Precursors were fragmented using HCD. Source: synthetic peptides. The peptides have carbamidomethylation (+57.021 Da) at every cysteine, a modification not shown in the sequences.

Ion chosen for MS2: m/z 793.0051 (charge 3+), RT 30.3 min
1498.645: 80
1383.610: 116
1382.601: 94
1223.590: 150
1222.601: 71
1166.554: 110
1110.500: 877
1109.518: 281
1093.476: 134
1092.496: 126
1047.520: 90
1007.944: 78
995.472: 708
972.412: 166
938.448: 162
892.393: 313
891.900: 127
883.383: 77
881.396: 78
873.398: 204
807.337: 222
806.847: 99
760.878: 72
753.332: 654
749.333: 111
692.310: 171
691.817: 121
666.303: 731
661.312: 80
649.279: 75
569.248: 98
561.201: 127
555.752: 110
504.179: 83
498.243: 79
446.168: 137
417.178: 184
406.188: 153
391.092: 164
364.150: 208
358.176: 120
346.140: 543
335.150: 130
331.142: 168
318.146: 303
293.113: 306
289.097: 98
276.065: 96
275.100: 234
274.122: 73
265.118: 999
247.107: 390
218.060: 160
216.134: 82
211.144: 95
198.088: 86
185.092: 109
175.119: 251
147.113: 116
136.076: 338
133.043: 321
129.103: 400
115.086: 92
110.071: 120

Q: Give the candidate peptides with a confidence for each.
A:
1. EYAACGLDDCINGGKSPYACR [0.99]

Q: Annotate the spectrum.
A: 175.119 (y1); 335.150 (y2); 406.188 (y3); 569.248 (y4); 666.303 (y5); 753.332 (y6); 938.448 (y8); 995.472 (y9); 498.243 (y9^2+); 1109.518 (y10); 1222.601 (y11); 691.817 (y12^2+); 749.333 (y13^2+); 806.847 (y14^2+); 891.900 (y16^2+); 293.113 (b2); 364.150 (b3); 649.279 (y5-NH3); 1092.496 (y10-NH3); 883.383 (y16-NH3^2+); 275.100 (b2-H2O); 346.140 (b3-H2O); 417.178 (b4-H2O); 265.118 (a2); 185.092 (int(SP)); 216.134 (int(KS)); 218.060 (int(CG)); 274.122 (int(CI)); 276.065 (int(DC)); 289.097 (int(ACG)); 331.142 (int(CGL)); 391.092 (int(DDC)); 446.168 (int(CGLD)); 504.179 (int(LDDC)); 133.043 (imm C(cam)); 136.076 (imm Y)

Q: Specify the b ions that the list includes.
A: b2 and b3.

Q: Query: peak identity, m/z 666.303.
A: m/z 666.303 corresponds to y5, i.e. the last 5 residues (PYACR), charge 1+.

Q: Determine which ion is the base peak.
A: The peak at m/z 265.118 is the ion a2, which here means the first 2 residues (EY), charge 1+, minus CO.

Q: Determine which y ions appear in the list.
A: y1, y2, y3, y4, y5, y6, y8, y9, y10, y11, y12, y13, y14 and y16.